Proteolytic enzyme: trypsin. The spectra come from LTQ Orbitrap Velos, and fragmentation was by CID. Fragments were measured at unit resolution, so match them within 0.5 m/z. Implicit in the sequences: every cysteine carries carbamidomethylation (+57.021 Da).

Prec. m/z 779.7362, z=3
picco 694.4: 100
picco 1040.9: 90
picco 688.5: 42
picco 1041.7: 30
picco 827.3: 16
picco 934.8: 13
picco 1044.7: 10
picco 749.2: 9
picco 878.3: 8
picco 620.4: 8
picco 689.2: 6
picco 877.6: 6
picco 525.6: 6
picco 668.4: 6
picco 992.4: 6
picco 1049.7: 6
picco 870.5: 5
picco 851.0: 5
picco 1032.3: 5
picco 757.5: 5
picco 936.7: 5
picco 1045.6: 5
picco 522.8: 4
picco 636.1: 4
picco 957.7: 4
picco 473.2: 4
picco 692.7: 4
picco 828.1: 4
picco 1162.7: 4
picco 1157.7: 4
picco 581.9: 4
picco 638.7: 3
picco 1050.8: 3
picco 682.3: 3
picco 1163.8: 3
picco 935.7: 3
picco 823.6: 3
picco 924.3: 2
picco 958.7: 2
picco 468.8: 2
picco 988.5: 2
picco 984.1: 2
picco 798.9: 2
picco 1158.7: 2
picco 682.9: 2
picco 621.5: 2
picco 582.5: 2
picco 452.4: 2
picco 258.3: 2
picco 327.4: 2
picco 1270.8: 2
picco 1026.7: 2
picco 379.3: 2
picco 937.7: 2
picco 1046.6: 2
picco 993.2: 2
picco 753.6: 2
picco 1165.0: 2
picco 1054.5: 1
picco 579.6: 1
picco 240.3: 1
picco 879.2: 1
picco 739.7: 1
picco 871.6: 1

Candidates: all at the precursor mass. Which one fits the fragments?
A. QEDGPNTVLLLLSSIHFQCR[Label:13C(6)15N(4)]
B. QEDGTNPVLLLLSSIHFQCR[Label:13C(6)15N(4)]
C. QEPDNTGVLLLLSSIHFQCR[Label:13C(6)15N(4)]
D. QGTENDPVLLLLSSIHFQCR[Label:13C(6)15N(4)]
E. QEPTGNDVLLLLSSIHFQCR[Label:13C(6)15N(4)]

QEPDNTGVLLLLSSIHFQCR[Label:13C(6)15N(4)], candidate C. Count of matched b and y ions: 17 for A, 17 for B, 21 for C, 15 for D and 18 for E.

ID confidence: 99%
What each peak is: 694.4 [y18^3+] | 1040.9 [y18^2+] | 827.3 [y14^2+] | 934.8 [y16^2+] | 1044.7 [y8] | 749.2 [y12^2+] | 620.4 [y4] | 877.6 [y15^2+] | 525.6 [b10-18^2+] | 668.4 [b6-17] | 992.4 [y17^2+] | 1049.7 [b10-18] | 870.5 [y6] | 757.5 [y5] | 936.7 [b9-18] | 1045.6 [y8 iso1] | 636.1 [y10^2+] | 957.7 [y7] | 473.2 [y3] | 692.7 [y11^2+] | 1162.7 [b11-18] | 1157.7 [y9] | 638.7 [b12-18^2+] | 1050.8 [b10-18 iso1] | 1163.8 [b11-18 iso1] | 924.3 [b17-18^2+] | 958.7 [y7 iso1] | 1158.7 [y9 iso1] | 621.5 [y4 iso1] | 258.3 [b2] | 1270.8 [y10] | 937.7 [b9-18 iso1] | 871.6 [y6 iso1]